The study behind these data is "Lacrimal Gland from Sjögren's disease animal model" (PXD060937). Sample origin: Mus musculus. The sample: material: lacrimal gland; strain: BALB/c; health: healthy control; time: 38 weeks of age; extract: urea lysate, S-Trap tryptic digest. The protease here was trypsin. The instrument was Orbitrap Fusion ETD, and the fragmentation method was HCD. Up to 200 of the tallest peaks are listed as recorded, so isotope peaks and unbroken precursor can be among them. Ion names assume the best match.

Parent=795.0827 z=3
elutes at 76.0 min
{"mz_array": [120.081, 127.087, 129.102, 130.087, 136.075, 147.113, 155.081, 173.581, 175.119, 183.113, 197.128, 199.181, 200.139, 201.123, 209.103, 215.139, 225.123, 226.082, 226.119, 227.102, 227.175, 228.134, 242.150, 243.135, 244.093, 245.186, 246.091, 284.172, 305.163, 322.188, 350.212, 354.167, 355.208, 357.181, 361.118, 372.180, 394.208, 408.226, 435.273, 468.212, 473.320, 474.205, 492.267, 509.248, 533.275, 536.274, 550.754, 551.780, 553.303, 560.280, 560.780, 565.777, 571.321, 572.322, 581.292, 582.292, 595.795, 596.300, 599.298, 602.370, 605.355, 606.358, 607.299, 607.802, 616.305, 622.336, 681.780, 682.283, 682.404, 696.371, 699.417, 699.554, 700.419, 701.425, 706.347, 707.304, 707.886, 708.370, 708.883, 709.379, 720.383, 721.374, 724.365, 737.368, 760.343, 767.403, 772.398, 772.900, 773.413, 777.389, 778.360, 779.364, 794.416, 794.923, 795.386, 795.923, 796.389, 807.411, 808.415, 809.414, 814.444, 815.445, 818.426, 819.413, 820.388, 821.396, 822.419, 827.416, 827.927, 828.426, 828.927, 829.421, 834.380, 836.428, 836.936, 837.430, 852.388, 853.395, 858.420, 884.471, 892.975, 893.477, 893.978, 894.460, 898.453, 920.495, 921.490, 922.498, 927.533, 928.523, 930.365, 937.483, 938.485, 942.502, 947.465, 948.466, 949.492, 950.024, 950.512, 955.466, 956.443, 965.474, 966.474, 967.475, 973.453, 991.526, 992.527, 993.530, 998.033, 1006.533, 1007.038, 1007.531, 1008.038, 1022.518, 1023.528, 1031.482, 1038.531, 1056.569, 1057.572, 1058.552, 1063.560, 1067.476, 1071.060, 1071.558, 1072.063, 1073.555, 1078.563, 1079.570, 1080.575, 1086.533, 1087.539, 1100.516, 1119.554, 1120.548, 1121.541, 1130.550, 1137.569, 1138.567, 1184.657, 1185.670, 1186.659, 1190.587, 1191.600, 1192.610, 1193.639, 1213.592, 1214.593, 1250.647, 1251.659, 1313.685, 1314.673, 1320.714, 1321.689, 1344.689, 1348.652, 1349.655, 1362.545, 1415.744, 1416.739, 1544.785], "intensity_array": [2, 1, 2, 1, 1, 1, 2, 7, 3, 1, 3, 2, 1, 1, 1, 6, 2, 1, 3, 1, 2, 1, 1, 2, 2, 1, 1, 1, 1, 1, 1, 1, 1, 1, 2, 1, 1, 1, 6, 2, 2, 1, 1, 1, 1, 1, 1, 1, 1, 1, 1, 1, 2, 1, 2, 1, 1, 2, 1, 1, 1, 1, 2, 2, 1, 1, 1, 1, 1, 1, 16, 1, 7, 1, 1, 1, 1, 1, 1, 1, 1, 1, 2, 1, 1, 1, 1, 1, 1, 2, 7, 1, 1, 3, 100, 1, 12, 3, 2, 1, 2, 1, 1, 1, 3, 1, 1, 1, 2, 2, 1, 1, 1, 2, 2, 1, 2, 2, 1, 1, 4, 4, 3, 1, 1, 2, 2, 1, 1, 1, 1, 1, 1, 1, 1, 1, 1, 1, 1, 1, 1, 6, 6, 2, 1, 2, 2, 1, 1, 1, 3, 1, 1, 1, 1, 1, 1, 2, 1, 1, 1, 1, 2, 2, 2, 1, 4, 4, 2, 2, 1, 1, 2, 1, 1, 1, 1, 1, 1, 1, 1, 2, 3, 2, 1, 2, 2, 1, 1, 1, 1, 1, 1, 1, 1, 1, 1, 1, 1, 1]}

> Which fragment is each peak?
129.102 y1-H2O; 130.087 y1-NH3; 147.113 y1; 200.139 y3-NH3^2+; 215.139 a2; 225.123 b2-H2O; 243.135 b2; 350.212 y6^2+; 354.167 b3-H2O; 372.180 b3; 468.212 b4-H2O; 473.320 y4; 581.292 b5-H2O; 582.292 b5-H2O isotope; 699.417 y6; 700.419 y6 isotope; 701.425 y6 2nd isotope; 707.886 y12^2+; 772.398 y13^2+; 772.900 y13^2+ isotope; 814.444 y7; 815.445 y7 isotope; 827.927 y14-NH3^2+; 828.426 y14-NH3^2+ isotope; 828.927 y14-NH3^2+ 2nd isotope; 829.421 y14-NH3^2+ 3rd isotope; 836.428 y14^2+; 836.936 y14^2+ isotope; 892.975 y15^2+; 893.477 y15^2+ isotope; 893.978 y15^2+ 2nd isotope; 927.533 y8; 998.033 y17-NH3^2+; 1006.533 y17^2+; 1007.038 y17^2+ isotope; 1007.531 y17^2+ 2nd isotope; 1008.038 y17^2+ 3rd isotope; 1056.569 y9; 1057.572 y9 isotope; 1071.060 y18^2+; 1071.558 y18^2+ isotope; 1072.063 y18^2+ 2nd isotope; 1184.657 y10; 1185.670 y10 isotope

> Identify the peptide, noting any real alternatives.
ELENIIQETEKELDPEGLRK (99%)